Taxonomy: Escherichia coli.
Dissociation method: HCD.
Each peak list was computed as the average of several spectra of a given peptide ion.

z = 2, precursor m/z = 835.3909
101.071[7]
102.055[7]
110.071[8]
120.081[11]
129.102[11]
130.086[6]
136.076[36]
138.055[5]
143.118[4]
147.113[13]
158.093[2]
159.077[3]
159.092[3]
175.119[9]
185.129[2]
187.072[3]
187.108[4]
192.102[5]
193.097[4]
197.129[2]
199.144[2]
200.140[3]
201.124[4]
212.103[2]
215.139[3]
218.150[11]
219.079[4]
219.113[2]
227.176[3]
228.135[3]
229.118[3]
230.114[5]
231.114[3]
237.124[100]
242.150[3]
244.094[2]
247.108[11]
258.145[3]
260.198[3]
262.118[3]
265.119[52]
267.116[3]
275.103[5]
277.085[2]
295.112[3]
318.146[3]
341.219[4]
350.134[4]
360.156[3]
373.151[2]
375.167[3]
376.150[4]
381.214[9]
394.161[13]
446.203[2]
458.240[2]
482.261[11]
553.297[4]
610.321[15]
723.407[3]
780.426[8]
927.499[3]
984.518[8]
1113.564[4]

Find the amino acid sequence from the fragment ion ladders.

The neutral mass is 1668.767 Da for the 2+ precursor at m/z 835.3909.

y ladder (C-terminus first), start = water + proton (19.018):
y1 147.113: +128.095 = K
y2 218.150: +71.037 = A
y3 381.214: +163.064 = Y
y4 482.261: +101.047 = T
y5 553.297: +71.036 = A
y6 610.321: +57.024 = G
y7 723.407: +113.086 = L/I
y8 780.426: +57.019 = G
y9 927.499: +147.073 = F
y10 984.518: +57.019 = G
y11 1113.564: +129.046 = E
From the last y ion to the intact peptide (MH+): 556.21 = a gap of unknown composition

b series (read from the N-terminus; start 1.007, a proton):
b2 265.119: +264.112 = tentatively T + Y, order unknown
b3 394.161: +129.042 = E

Across the two ladders, b 394.161 to the complement of y 1113.564: 163.06 = Y

Together the steps give [gap 264.112]EYEGFGLGATYAK, with each open stretch written as its mass. I and L are not distinguished.

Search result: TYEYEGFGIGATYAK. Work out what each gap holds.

Gap 264.112 -> TY (264.111)
Whole peptide: calculated 1668.767 Da, measured 1668.767.

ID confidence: high, 99%
Fragment annotation: y1 +K (147.113), y2 +A (218.150), y3 +Y (381.214), y4 +T (482.261), y5 +A (553.297), y6 +G (610.321), y7 +I (723.407), y8 +G (780.426), y9 +F (927.499), y10 +G (984.518), y11 +E (1113.564), b2 +TY (265.119), b3 +E (394.161), y1-H2O (129.102), y1-NH3 (130.086), y2-H2O (200.140), y2-NH3 (201.124), b2-H2O (247.108), b3-H2O (376.150), a2 (237.124), internal-EG-CO (159.077), internal-EG (187.072), internal-GAT-H2O (212.103), internal-GIG (228.135), internal-GAT (230.114), internal-IGA (242.150), internal-GFG (262.118), internal-YEG (350.134), E immonium (102.055), F immonium (120.081), Y immonium (136.076)